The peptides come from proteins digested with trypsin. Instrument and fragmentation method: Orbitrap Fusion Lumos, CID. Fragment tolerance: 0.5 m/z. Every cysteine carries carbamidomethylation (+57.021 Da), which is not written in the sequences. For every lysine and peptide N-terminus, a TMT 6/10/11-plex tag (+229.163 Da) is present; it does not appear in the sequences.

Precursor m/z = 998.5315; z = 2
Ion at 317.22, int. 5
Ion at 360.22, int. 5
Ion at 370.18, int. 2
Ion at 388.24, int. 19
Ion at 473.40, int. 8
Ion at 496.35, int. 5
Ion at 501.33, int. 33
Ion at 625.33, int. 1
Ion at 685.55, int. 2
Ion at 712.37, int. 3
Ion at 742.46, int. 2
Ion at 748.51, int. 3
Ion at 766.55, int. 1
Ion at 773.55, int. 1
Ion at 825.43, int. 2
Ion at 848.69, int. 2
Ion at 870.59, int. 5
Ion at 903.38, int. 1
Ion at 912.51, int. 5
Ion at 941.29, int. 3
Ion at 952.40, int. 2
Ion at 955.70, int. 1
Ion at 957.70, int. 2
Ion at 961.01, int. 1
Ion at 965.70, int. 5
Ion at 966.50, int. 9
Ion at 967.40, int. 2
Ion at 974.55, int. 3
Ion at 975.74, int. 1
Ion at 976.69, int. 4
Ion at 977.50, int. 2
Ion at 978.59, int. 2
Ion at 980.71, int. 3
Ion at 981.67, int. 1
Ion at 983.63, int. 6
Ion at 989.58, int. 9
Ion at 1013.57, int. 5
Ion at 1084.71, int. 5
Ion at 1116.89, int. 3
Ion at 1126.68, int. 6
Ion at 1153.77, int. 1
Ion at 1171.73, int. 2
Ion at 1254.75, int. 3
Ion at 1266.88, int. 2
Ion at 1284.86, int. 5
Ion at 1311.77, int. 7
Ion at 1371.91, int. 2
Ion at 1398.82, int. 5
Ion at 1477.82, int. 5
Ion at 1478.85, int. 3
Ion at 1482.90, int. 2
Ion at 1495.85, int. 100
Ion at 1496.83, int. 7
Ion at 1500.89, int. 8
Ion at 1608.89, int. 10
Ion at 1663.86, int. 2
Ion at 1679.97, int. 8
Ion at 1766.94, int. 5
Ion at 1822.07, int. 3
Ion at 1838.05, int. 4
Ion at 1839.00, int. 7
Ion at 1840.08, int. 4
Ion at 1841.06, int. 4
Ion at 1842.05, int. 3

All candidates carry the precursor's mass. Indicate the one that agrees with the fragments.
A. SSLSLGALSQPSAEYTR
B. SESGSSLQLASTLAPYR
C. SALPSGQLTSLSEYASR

The peptide is SALPSGQLTSLSEYASR (C).

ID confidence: very strong
Marked peaks: 317.22 = b1 | 360.22 = a2 | 388.24 = b2 | 473.40 = a3 | 496.35 = y4 | 501.33 = b3 | 625.33 = y5 | 685.55 = b5 | 712.37 = y6 | 748.51 = y14²⁺ | 825.43 = y7 | 870.59 = b7 | 912.51 = y8 | 965.70 = b8-H2O | 966.50 = b8-NH3 | 967.40 = b8-NH3+i | 983.63 = b8 | 989.58 = prec-H2O²⁺ | 1013.57 = y9 | 1084.71 = b9 | 1126.68 = y10 | 1153.77 = b10-H2O | 1171.73 = b10 | 1254.75 = y11 | 1284.86 = b11 | 1311.77 = y12 | 1371.91 = b12 | 1398.82 = y13 | 1477.82 = y14-H2O | 1482.90 = b13-H2O | 1495.85 = y14 | 1496.83 = y14+i | 1500.89 = b13 | 1608.89 = y15 | 1679.97 = y16 | 1822.07 = b16